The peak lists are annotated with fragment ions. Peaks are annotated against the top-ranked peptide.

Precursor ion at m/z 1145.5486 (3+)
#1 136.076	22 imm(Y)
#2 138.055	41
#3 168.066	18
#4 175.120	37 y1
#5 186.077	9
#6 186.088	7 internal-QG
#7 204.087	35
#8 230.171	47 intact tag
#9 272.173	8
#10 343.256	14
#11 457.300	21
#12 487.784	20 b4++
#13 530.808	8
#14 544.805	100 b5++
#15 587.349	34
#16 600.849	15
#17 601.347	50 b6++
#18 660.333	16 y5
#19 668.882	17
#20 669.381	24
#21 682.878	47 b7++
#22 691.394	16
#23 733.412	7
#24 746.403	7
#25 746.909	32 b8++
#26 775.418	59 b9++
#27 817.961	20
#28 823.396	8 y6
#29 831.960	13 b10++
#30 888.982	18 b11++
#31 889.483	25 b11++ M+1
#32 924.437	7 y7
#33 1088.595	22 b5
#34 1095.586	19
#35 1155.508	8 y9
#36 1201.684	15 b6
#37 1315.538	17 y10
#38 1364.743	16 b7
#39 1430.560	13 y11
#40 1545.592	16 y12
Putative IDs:
- (tmt)-K(tmt)EEENIYQGLNLDDC(cam)C(cam)ATYDQIER | 99%
PTMs: a TMT 6/10/11-plex tag on the N-terminus, a TMT 6/10/11-plex tag on K1, carbamidomethylation on C15 and carbamidomethylation on C16; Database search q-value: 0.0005; Source protein: CD79a molecule, immunoglobulin-associated alpha (cd79a, A0A669F7C5); Organism: Oreochromis niloticus; Measured neutral mass: 3433.624 Da; Order not fixed by the main ion series: K1-E4, C16-A17, D20-E23

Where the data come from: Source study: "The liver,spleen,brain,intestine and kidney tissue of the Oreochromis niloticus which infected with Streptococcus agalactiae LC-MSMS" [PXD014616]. Material from Oreochromis niloticus niloticus was analysed. The sample: fraction: 5. Proteolysis was carried out with trypsin. Precursors were fragmented using HCD; instrument: Q Exactive.